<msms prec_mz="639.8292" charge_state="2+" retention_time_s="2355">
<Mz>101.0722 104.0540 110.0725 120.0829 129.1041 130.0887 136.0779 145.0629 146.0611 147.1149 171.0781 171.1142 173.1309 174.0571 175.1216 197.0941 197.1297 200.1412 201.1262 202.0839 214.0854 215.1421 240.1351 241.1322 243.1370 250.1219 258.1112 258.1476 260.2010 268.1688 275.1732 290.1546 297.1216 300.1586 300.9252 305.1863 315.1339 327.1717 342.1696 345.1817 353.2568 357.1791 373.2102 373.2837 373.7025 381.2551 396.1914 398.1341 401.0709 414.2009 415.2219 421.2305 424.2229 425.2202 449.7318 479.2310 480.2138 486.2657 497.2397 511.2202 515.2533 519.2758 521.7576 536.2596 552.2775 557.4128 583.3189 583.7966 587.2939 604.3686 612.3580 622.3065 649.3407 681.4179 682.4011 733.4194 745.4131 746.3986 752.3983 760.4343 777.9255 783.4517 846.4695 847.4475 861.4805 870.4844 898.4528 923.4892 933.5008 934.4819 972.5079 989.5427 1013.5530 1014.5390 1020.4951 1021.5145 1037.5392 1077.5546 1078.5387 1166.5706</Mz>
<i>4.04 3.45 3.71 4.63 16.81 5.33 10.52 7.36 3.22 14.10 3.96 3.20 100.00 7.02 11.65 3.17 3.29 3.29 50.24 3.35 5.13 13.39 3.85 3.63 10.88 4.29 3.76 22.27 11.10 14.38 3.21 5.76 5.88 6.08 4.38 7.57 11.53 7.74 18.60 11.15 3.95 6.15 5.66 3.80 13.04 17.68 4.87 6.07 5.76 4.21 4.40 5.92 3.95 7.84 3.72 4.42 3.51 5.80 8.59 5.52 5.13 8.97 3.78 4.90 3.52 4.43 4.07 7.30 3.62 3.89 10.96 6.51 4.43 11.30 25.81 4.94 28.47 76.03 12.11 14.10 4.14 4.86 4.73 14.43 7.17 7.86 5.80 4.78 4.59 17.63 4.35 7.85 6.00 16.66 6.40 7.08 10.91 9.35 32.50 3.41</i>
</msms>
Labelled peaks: 175.1216 y1 +R | 421.2305 y3 +M(ox)V | 536.2596 y4 +N(deam) | 649.3407 y5 +I | 746.3986 y6 +P | 373.7025 y6 2+ | 847.4475 y7 +T | 424.2229 y7 2+ | 934.4819 y8 +S | 1021.5145 y9 +S | 1078.5387 y10 +G | 201.1262 b2 +SL | 258.1476 b3 +G | 345.1817 b4 +S | 682.4011 y6-CH4SO | 783.4517 y7-CH4SO | 415.2219 y7-H2O 2+ | 870.4844 y8-CH4SO | 1014.5390 y10-CH4SO | 240.1351 b3-H2O | 327.1717 b4-H2O | 414.2009 b5-H2O | 515.2533 b6-H2O | 173.1309 a2 | 145.0629 int. GS | 171.1142 int. LG | 104.0540 imm M
Putative peptide: SLGSSTPIN(deam)M(ox)VR
Confidence: near certain
Calculated mass: 1277.6286 Da | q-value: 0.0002 | Neutral mass: 1277.644 Da

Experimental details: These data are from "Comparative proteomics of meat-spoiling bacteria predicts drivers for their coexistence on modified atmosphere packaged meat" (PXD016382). Sample details: material: bacterial cells; medium: meat simulation medium; time: exponential growth phase. Protease: trypsin. The mass spectrometer used was Q Exactive HF-X, with HCD as the fragmentation method.